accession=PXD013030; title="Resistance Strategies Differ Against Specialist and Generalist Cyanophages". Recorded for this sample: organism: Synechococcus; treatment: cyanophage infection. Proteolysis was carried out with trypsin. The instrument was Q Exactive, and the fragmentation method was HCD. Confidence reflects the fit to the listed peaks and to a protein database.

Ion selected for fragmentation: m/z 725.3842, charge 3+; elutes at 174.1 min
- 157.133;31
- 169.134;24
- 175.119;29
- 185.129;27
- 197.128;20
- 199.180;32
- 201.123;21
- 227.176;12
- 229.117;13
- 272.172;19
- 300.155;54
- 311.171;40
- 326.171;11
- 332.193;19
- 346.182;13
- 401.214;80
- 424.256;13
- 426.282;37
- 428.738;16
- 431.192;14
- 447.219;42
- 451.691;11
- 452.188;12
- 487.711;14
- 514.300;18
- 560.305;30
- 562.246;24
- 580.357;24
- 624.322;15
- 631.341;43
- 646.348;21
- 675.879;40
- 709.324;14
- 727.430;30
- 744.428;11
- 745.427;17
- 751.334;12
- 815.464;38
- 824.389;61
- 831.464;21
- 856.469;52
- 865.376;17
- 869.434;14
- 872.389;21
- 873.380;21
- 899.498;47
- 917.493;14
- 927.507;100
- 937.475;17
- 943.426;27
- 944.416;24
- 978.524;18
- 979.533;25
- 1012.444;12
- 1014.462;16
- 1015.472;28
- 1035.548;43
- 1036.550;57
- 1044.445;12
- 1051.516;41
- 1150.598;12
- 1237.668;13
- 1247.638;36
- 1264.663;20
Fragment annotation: 175.119 y1 +R | 346.182 y3 +GN | 824.389 y7 | 937.475 y8 +L | 1051.516 y9 +N | 1247.638 y11 +PV | 624.322 y11^2 | 426.282 b3 +(+57.02)-RLV | 580.357 b5 +PG | 727.430 b6 +F | 856.469 b7 +E | 428.738 b7^2 | 927.507 b8 +A | 1237.668 b11 +PVN | 675.879 b12^2 +L | 311.171 int. PVN | 424.256 int. PVNL | 431.192 int. PGFE
Candidate: (+57.02)-RLVPGFEAPVNLVYSEGNR (likely)
Observed mass: 2173.131 Da